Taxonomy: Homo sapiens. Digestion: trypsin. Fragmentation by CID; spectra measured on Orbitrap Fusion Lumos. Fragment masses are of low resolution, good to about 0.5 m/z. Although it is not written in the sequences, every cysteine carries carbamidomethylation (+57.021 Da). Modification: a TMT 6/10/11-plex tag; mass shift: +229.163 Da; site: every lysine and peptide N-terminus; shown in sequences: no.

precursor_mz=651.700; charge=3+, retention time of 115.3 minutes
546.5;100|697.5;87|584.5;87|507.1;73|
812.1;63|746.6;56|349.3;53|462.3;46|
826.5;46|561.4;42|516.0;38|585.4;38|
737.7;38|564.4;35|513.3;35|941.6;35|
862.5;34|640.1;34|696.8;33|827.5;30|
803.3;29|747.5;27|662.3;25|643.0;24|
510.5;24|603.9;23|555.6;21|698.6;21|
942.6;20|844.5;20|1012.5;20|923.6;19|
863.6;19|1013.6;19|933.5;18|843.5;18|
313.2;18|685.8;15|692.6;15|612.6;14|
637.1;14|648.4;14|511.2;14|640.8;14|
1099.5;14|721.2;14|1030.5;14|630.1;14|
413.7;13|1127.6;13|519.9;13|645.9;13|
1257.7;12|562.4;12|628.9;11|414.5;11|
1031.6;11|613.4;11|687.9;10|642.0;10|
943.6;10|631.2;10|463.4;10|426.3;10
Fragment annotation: 546.5 b9++, 697.5 b5, 584.5 b4, 746.6 b13++, 349.3 y3, 462.3 y4, 826.5 b6, 561.4 y5, 516.0 y10++, 585.4 b4 iso1, 737.7 b13-H2O++, 564.4 y11++, 513.3 b3, 862.5 y8, 696.8 b12++, 827.5 b6 iso1, 803.3 b14++, 747.5 y7, 603.9 b10++, 698.6 b5 iso1, 844.5 y8-H2O, 923.6 b7, 863.6 y8 iso1, 933.5 y9, 648.4 y6, 721.2 y14++, 1030.5 y10, 1127.6 y11, 645.9 precursor-H2O+++, 562.4 y5 iso1, 628.9 y12++, 1031.6 y10 iso1, 463.4 y4 iso1
Best candidate: AIVAIEN(-17.03)PADVSVISSR [likely]